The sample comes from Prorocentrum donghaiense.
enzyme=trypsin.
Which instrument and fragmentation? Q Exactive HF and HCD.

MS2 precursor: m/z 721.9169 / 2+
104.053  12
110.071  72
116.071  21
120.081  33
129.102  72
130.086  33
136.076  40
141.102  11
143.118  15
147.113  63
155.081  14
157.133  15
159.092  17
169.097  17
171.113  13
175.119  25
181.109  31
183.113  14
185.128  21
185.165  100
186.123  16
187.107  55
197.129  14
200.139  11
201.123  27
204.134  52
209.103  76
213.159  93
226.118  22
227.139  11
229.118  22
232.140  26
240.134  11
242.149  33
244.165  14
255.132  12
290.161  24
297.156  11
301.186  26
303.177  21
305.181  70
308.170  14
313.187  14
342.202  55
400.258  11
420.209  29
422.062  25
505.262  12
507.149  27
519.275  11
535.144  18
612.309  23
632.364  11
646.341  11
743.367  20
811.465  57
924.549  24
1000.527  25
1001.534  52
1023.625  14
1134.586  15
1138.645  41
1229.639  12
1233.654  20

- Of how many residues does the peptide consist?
  The peptide is 13 residues long.

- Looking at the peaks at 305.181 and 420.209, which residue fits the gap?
  For a gap of 115.028, the match is aspartate (D), with residue mass 115.027.

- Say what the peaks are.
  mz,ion
147.11,y1
204.13,y2
305.18,y3
420.21,y4
519.28,y5
632.36,y6
811.47,b7
924.55,b8
1023.63,b9
1138.65,b10
129.10,y1-H2O
130.09,y1-NH3
186.12,y2-H2O
187.11,y2-NH3
308.17,y6-NH3(2+)

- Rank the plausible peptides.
  RVIVVEDIVDTGK
Assignment confidence: 99%

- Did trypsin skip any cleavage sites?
  After R1; 1 in total.

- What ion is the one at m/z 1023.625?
  For m/z 1023.625, the assignment is b9: the first 9 residues (RVIVVEDIV), charge 1+.

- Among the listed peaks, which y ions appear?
  y1, y2, y3, y4, y5 and y6.